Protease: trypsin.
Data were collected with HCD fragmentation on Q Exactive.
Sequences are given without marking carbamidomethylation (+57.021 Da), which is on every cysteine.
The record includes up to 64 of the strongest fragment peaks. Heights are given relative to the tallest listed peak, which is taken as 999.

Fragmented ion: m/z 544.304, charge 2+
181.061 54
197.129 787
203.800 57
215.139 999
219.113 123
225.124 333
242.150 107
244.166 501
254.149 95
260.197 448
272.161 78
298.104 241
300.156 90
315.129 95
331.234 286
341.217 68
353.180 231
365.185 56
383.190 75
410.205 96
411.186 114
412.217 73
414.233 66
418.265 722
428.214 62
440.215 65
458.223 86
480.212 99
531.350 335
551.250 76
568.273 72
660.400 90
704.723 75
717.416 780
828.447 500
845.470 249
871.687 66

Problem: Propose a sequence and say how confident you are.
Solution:
1) ELQGELSALK [0.99]

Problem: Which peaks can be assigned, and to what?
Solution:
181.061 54 ?
197.129 787 ?
203.800 57 ?
215.139 999 a2
219.113 123 ?
225.124 333 b2-H2O
242.150 107 internal LQ
244.166 501 ?
254.149 95 internal LSA-H2O
260.197 448 y2
272.161 78 internal LSA
298.104 241 ?
300.156 90 internal GEL
315.129 95 internal QGE
331.234 286 y3
341.217 68 ?
353.180 231 b3-H2O
365.185 56 ?
383.190 75 ?
410.205 96 b4-H2O
411.186 114 b4-NH3
412.217 73 ?
414.233 66 y8-H2O++
418.265 722 y4
428.214 62 b4
440.215 65 ?
458.223 86 ?
480.212 99 ?
531.350 335 y5
551.250 76 ?
568.273 72 ?
660.400 90 y6
704.723 75 ?
717.416 780 y7
828.447 500 y8-NH3
845.470 249 y8
871.687 66 ?

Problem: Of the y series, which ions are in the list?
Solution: y2, y3, y4, y5, y6, y7 and y8.